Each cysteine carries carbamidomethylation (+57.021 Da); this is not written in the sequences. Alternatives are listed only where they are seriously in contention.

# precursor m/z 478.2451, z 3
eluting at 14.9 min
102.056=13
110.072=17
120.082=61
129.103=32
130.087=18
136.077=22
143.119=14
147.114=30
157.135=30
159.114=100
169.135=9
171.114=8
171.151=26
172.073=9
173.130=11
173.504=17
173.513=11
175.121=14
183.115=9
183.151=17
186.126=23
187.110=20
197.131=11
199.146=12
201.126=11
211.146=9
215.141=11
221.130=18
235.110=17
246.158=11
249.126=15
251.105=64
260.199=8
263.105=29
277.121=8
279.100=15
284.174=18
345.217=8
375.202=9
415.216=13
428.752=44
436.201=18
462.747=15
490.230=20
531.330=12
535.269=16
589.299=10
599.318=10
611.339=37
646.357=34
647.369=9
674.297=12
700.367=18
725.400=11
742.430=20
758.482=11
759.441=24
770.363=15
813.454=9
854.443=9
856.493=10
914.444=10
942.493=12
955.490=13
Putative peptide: NGATFELTHDSLK
Certainty: firm, 99%
Not ruled out: none found
PTMs: none
Formula: C62H97N17O22
Precursor mass error: +9.8 ppm
Share of listed intensity explained: 21%
Cleavages seen: 7 of 12
Taxon: Saccharomyces cerevisiae
Neutral mass: 1431.713 Da
Order taken from the database: N1-G2, A3-F5, H9-S11
Fragment annotation:
* 147.114 = y1
* 260.199 = y2
* 599.318 = y5
* 700.367 = y6
* 813.454 = y7
* 942.493 = y8
* 172.073 = b2
* 129.103 = y1-H2O
* 130.087 = y1-NH3
* 462.747 = y8-H2O++
* 102.056 = immonium E
* 110.072 = immonium H
* 120.082 = immonium F

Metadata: Sampled organism(s): Saccharomyces cerevisiae. Experimental condition: method: nano C18 LC, Orbitrap Fusion DDA, label-free. The digesting enzyme was trypsin. Fragmentation was done with HCD.